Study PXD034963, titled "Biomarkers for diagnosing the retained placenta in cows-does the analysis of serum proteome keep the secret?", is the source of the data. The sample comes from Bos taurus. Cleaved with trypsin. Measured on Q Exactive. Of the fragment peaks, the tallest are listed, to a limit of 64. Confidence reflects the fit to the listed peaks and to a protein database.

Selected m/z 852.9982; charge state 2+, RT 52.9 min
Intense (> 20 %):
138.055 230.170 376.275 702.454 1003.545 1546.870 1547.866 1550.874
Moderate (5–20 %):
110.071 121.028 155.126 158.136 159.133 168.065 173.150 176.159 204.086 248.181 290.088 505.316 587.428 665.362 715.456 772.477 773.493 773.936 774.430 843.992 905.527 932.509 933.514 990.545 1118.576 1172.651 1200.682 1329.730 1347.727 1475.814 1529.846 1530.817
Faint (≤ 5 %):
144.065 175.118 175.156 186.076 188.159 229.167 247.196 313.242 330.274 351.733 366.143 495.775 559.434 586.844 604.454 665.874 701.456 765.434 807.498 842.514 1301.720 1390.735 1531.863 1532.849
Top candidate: (tmt)-K(tmt)DAC(cam)GPLEK(tmt) - 0.99
Calculated mass: 1703.9849 Da | Precursor error: -1.8 ppm | Share of listed intensity explained: 48% | Order taken from the database: P6-L7
Fragment ions: 230.170 = whole tag; 376.275 = y1; 495.775 = b5++; 505.316 = y2; 559.434 = a1; 587.428 = b1; 665.362 = b8++; 702.454 = b2; 715.456 = y4; 772.477 = y5; 773.493 = b3; 843.992 = prec-H2O++; 905.527 = a4; 932.509 = y6; 933.514 = b4; 990.545 = b5; 1003.545 = y7; 1118.576 = y8; 1200.682 = b7; 1329.730 = b8